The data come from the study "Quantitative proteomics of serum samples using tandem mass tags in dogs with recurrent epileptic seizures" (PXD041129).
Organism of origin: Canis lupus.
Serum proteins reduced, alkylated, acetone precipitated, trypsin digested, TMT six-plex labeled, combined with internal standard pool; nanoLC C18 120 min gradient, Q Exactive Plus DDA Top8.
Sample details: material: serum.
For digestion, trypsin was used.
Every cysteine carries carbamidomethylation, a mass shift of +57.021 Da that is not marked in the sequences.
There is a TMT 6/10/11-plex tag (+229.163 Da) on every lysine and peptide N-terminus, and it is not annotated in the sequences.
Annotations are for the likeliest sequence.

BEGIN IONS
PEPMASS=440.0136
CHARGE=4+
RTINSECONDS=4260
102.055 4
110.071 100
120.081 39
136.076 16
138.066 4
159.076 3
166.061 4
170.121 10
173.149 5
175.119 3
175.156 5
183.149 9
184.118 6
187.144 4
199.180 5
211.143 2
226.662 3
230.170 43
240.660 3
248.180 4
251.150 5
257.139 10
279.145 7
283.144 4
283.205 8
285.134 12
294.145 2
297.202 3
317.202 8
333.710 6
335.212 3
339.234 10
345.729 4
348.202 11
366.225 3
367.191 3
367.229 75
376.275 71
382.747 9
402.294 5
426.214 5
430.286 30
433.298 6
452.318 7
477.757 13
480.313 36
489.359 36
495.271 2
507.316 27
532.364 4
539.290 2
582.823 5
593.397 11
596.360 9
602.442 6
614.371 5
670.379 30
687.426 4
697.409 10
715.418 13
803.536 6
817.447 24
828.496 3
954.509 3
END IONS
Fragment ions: 376.275: y1 +K, 507.316: y2 +M, 670.379: y3 +Y, 817.447: y4 +F, 954.509: y5 +H, 477.757: y5^2, 582.823: y7^2 +PI, 367.229: b1 +H, 184.118: b1^2, 480.313: b2 +I, 240.660: b2^2, 593.397: b3 +I, 297.202: b3^2, 345.729: b4^2 +P, 803.536: b5 +I, 339.234: a1, 452.318: a2, 183.149: IP-CO internal, 211.143: IP internal, 251.150: IH internal, 257.139: HF-CO internal, 285.134: HF internal, 348.202: PIH internal, 495.271: PIHF internal, 110.071: imm. H, 120.081: imm. F, 136.076: imm. Y, 230.170: cleaved tag
Peptide candidates:
- HIIPIHFYMK - 0.99
Modifications: only the fixed ones
Elemental formula: C80[13C]8H135N17[15N]2O16S
Calculated mass: 1756.0264 Da
Precursor error: -0.6 ppm
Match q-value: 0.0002
Organism: Canis lupus
Neutral mass: 1756.025 Da
Likely interfering peptide: SLPSTLIK, charge 3, m/z 439.62; its peaks: 430.286: b2, 489.359: y2, 602.442: y3, 614.371: b4, 715.418: b5, 828.496: b6